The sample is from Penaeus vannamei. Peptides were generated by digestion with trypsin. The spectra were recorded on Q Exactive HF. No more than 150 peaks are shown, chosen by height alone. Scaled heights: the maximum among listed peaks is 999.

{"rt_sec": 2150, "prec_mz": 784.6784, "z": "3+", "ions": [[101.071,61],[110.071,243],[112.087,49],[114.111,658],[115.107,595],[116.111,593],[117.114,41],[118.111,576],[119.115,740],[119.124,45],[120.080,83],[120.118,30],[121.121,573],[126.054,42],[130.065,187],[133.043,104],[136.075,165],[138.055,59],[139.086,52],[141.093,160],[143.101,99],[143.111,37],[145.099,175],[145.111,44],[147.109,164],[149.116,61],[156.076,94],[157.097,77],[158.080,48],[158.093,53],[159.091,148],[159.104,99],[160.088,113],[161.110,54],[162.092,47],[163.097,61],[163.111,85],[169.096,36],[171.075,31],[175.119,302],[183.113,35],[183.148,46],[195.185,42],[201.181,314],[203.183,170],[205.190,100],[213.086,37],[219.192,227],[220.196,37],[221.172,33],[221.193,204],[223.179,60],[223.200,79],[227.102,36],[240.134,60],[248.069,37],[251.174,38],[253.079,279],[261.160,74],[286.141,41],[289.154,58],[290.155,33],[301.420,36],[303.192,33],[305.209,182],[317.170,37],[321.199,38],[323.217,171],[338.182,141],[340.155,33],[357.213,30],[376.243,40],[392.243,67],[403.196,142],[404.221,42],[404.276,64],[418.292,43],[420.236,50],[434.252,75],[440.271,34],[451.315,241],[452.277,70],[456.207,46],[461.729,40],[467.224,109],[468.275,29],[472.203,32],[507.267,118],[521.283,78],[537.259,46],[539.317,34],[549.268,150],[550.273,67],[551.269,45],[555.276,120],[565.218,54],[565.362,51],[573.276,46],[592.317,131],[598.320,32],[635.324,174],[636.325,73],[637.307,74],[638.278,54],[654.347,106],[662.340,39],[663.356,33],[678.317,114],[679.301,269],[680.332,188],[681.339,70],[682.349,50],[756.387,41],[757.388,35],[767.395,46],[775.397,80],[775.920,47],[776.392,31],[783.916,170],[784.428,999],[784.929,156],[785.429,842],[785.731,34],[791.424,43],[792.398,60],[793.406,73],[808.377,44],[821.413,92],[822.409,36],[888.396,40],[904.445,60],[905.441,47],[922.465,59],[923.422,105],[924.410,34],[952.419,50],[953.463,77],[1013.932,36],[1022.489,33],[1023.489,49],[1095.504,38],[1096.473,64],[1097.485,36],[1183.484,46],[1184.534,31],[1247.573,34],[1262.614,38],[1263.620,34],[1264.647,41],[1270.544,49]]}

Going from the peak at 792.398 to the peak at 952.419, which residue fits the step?
Delta = 160.021; match: cysteine (C) with carbamidomethylation (residue mass 160.031).

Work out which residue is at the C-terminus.
Arginine, symbol R.

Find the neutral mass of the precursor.
In daltons, 2351.013, from (m/z − 1.00728) × 3.

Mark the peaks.
175.12 y1
338.18 y2
467.22 y3
679.30 y5
340.16 y5++
792.40 y6
952.42 y7
1096.47 y9
1183.48 y10
1270.54 y11
392.24 b1
507.27 b2
635.32 b3
821.41 b4
922.47 b5
158.09 y1-NH3
565.22 y4-NH3
904.45 b5-H2O
101.07 imm Q
112.09 imm R-NH3
133.04 imm C(cam)
136.08 imm Y
159.09 imm W
114.11 reporter
115.11 reporter
116.11 reporter
117.11 reporter
118.11 reporter
119.12 reporter
120.12 reporter
121.12 reporter
636.33 b3 M+1
822.41 b4 M+1
905.44 b5-H2O M+1
1097.49 y9 M+1

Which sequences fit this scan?
(itraq8)-SDQWTC(cam)SSGSC(cam)IPN(deam)EYR
Confidence: 95%

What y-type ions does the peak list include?
y1, y2, y3, y5, y6, y7, y9, y10 and y11.

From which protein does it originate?
Putative basement membrane-specific heparan sulfate proteoglycan core protein isoform X13 (C7M84_008384, A0A423T9T3), residues 157 to 173.